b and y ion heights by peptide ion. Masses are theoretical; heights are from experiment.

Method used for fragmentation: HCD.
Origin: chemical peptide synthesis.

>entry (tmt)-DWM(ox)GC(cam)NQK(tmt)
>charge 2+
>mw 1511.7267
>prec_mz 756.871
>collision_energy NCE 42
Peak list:
- [345.20,100] b1
- [376.28,28] y1
- [504.33,9] y2
- [531.28,31] b2
- [618.38,13] y3
- [678.31,3] b3
- [778.41,7] y4
- [835.43,22] y5
- [1137.47,1] b7

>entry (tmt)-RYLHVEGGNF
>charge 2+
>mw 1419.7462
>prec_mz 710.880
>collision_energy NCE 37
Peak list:
- [166.09,11] y1
- [280.13,6] y2
- [449.78,49] b5^2
- [514.30,100] b6^2
- [523.21,5] y5
- [542.81,39] b7^2
- [549.33,12] b2
- [571.32,34] b8^2
- [628.34,61] b9^2
- [662.42,22] b3
- [759.34,8] y7
- [799.48,57] b4
- [898.55,8] b5
- [1027.59,11] b6
- [1141.63,8] b8

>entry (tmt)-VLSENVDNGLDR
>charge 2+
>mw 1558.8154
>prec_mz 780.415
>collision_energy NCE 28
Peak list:
- [175.12,60] y1
- [290.15,3] y2
- [329.24,52] b1
- [442.32,28] b2
- [460.25,5] y4
- [529.35,8] b3
- [574.29,100] y5
- [658.40,12] b4
- [689.32,6] y6
- [788.39,3] y7
- [871.51,9] b6
- [902.43,8] y8
- [986.54,47] b7
- [1031.48,4] y9
- [1100.58,3] b8
- [1118.51,12] y10
- [1157.60,3] b9
- [1231.59,20] y11
- [1270.68,3] b10
- [1385.71,16] b11

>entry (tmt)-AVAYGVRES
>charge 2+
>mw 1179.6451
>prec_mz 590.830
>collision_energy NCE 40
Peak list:
- [106.05,6] y1
- [301.21,62] b1
- [391.19,17] y3
- [400.28,46] b2
- [471.31,71] b3
- [473.79,39] b7^2
- [490.26,5] y4
- [538.31,11] b8^2
- [634.38,38] b4
- [691.40,100] b5
- [710.35,13] y6
- [781.38,27] y7
- [790.47,22] b6
- [880.45,23] y8

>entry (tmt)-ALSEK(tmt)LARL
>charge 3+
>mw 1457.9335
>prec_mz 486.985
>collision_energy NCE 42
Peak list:
- [132.10,5] y1
- [288.20,6] y2
- [301.21,34] b1
- [359.24,13] y3
- [414.29,23] b2
- [415.29,10] y5^2
- [472.32,7] y4
- [479.82,3] y6^2
- [494.32,100] b5^2
- [501.32,22] b3
- [523.33,23] y7^2
- [550.86,41] b6^2
- [579.87,16] y8^2
- [586.38,31] b7^2
- [630.37,20] b4
- [1045.66,5] y7

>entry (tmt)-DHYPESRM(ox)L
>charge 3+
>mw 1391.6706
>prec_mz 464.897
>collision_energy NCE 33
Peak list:
- [241.63,15] b2^2
- [323.16,4] b3^2
- [345.20,25] b1
- [374.69,21] y6^2
- [456.22,1] y7^2
- [482.26,100] b2
- [522.27,10] y4
- [645.32,14] b3
- [651.31,10] y5
- [748.37,27] y6

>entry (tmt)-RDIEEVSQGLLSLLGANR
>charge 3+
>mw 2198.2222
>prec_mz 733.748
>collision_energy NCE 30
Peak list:
- [175.12,6] y1
- [251.15,13] b2^2
- [289.16,2] y2
- [360.20,5] y3
- [372.22,10] b4^2
- [417.22,45] y4
- [436.74,32] b5^2
- [486.27,21] b6^2
- [501.30,3] b2
- [529.79,19] b7^2
- [530.30,48] y5
- [571.34,3] y11^2
- [593.82,42] b8^2
- [622.33,95] b9^2
- [643.39,29] y6
- [678.87,89] b10^2
- [730.42,100] y7
- [735.41,58] b11^2
- [743.42,3] b4
- [778.93,32] b12^2
- [835.47,16] b13^2
- [843.50,71] y8
- [872.47,13] b5
- [892.01,18] b14^2
- [920.52,5] b15^2
- [956.04,2] b16^2
- [956.59,16] y9
- [971.54,11] b6
- [1013.06,3] b17^2
- [1013.61,53] y10
- [1058.57,10] b7
- [1141.67,13] y11
- [1186.63,6] b8
- [1228.70,18] y12
- [1243.65,16] b9
- [1327.77,5] y13
- [1356.73,10] b10
- [1456.81,2] y14
- [1469.82,2] b11
- [1698.94,3] y16

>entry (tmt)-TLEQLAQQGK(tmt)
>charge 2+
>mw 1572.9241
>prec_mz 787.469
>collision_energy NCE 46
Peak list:
- [331.22,100] b1
- [376.28,19] y1
- [433.30,34] y2
- [444.30,46] b2
- [561.36,15] y3
- [573.34,82] b3
- [689.41,6] y4
- [701.40,64] b4
- [760.45,9] y5
- [814.49,16] b5
- [873.54,2] y6
- [885.52,7] b6
- [1013.58,2] b7

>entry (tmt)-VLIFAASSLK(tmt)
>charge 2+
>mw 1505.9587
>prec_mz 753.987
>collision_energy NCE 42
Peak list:
- [329.24,93] b1
- [376.28,41] y1
- [442.32,100] b2
- [489.36,16] y2
- [555.41,50] b3
- [576.39,17] y3
- [663.42,20] y4
- [702.48,25] b4
- [734.46,19] y5
- [773.51,19] b5
- [805.50,17] y6
- [844.55,9] b6
- [931.58,4] b7
- [952.57,22] y7
- [1018.61,1] b8
- [1065.65,8] y8
- [1178.73,7] y9